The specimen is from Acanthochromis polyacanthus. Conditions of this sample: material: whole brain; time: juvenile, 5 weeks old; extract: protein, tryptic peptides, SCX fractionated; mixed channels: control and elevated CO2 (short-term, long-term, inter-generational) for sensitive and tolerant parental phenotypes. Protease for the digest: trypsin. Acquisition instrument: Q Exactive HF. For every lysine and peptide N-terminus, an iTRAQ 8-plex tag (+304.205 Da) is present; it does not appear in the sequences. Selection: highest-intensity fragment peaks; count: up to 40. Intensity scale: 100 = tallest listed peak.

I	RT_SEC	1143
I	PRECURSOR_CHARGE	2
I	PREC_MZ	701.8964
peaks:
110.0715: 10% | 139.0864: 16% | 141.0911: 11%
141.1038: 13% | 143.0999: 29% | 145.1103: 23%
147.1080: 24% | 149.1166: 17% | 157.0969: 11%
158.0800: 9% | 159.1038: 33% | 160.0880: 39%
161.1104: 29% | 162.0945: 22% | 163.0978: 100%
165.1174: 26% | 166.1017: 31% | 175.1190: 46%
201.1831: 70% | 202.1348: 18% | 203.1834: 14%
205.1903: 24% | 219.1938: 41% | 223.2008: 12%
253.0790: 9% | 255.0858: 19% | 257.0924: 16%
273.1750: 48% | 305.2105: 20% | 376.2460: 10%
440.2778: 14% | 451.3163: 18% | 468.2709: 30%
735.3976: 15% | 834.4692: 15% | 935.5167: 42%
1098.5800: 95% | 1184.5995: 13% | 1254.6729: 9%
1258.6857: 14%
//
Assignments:
175.1190: y(1)
305.2105: tag ion
440.2778: a(1)
468.2709: b(1)
735.3976: y(7)
834.4692: y(8)
935.5167: y(9)
Assignment: YTVSTTLSAR
Posterior probability: 90%
Mods: only the fixed ones; Backbone bonds with an ion: 4 of 9; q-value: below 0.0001; Order not fixed by the main ion series: S4-A9